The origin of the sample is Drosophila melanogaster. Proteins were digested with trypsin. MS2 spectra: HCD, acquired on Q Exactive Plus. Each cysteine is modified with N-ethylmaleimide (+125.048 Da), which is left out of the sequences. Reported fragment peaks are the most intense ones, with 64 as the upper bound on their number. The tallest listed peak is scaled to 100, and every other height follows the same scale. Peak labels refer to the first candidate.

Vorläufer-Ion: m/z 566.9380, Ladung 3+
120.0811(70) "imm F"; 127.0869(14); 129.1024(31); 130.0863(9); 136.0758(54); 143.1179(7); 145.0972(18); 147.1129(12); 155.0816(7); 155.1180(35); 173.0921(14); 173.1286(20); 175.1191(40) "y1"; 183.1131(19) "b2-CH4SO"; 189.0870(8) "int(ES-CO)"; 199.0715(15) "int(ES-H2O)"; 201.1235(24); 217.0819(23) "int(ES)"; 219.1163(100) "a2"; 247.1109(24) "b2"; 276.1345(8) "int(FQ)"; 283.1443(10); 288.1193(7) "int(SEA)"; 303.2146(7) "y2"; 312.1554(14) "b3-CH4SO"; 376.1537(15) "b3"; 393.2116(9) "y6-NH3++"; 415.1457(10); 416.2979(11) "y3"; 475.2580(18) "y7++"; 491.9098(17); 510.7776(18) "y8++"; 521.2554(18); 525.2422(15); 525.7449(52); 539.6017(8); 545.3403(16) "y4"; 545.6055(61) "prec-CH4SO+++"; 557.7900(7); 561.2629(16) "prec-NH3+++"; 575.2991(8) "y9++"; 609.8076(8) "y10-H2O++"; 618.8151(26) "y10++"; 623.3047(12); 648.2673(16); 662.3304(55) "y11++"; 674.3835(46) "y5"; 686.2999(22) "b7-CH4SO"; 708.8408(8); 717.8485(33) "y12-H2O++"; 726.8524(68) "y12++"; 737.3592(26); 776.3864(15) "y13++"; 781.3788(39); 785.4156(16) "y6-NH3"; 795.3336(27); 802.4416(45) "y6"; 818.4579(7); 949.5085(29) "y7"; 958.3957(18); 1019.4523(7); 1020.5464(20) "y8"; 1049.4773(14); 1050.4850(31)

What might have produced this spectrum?
  M[Oxidation]VESSEAFQEELKR	0.99

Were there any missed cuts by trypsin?
Yes, 1: after K13.

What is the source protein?
Brahma-associated protein 111kD (Bap111, Q9BIW6), residues 284 to 297.